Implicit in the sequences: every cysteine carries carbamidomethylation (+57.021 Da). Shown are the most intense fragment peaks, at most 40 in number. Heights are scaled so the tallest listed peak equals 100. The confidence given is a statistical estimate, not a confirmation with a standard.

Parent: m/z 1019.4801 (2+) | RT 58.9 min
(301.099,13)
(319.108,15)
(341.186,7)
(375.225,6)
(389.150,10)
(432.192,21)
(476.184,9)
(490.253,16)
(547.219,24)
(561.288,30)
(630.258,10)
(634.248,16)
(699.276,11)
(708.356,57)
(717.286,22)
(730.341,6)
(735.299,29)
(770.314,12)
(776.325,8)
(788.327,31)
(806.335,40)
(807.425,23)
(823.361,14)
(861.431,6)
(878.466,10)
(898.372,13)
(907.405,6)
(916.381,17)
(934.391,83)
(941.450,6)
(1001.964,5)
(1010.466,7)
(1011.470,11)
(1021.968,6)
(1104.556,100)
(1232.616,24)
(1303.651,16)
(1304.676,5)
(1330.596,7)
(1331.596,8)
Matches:
1. ASCIDSTAQPEAVFADEVK, very high
Mods: only the fixed ones
Theoretical neutral mass: 2036.9361 Da
Mass error: +4.7 ppm
Bonds covered: 13 of 18
Stretches of unproven order: A1-C3, P10-E11, E17-K19
Assigned peaks:
| m/z | ion |
|---|---|
| 1104.556 | y10 |
| 934.391 | b9 |
| 708.356 | y6 |
| 806.335 | b8 |
| 788.327 | b8-H2O |
| 561.288 | y5 |
| 735.299 | b7 |
| 1232.616 | y11 |
| 547.219 | b5 |
| 807.425 | y7 |
| 717.286 | b7-H2O |
| 432.192 | b4 |
| 916.381 | b9-H2O |
| 634.248 | b6 |
| 490.253 | y4 |
| 1303.651 | y12 |
| 319.108 | b3 |
| 301.099 | b3-H2O |
| 389.150 | CID internal |
| 878.466 | y8 |
| 476.184 | SCID internal |
| 1331.596 | b13 isotope |
| 1330.596 | b13 |
| 1010.466 | parent-H2O²⁺ |
| 375.225 | y3 |
| 861.431 | y8-NH3 |

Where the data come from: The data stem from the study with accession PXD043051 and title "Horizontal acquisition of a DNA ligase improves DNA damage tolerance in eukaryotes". Biological source: Adineta vaga. Conditions of this sample: material: whole animal soluble protein extract. Digested with trypsin. Spectrometer: timsTOF Pro.